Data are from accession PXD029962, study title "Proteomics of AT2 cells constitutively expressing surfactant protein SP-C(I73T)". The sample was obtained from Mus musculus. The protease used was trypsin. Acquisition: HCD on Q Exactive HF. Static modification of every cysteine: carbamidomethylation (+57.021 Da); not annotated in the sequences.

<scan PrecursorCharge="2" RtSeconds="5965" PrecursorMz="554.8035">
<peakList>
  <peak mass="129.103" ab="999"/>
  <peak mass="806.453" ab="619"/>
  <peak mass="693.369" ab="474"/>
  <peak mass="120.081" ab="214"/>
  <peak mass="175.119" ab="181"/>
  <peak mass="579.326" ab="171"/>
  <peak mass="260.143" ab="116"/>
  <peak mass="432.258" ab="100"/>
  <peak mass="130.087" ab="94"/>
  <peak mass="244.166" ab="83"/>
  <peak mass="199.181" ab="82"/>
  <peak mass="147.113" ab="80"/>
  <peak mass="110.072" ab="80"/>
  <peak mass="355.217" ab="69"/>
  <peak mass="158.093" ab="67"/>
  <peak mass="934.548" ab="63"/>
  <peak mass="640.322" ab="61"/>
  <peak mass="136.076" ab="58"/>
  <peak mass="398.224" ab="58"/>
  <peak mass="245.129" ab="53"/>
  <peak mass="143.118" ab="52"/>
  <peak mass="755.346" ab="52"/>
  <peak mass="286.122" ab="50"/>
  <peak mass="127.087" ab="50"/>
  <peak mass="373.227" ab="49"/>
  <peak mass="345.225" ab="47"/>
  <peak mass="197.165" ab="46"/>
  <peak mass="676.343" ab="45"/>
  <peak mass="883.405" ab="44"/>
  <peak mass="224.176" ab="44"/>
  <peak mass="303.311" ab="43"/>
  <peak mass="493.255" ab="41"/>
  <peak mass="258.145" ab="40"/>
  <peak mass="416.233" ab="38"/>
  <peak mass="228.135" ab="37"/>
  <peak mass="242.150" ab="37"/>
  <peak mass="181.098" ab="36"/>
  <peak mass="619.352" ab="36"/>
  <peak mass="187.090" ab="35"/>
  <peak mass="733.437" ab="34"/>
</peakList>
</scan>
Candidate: (carb)-MKLNFSGLR
Estimated confidence: very likely, 85%
Other contenders: anything else [long shot, 15%]
Modified residues: carbamylation on the N-terminus; Molecular formula: C48H81N15O13S; Error: +5.9 ppm; Matched intensity: 48%; Observed mass: 1107.592 Da; Residues the ladder does not order: G7-L8
Peaks accounted for: {"120.081": "imm F", "158.093": "y1-NH3", "175.119": "y1", "228.135": "internal LN", "258.145": "internal SGL", "286.122": "b2-NH3", "345.225": "y3", "398.224": "b3-H2O", "416.233": "b3", "432.258": "y4", "579.326": "y5", "676.343": "y6-NH3", "693.369": "y6", "806.453": "y7", "934.548": "y8"}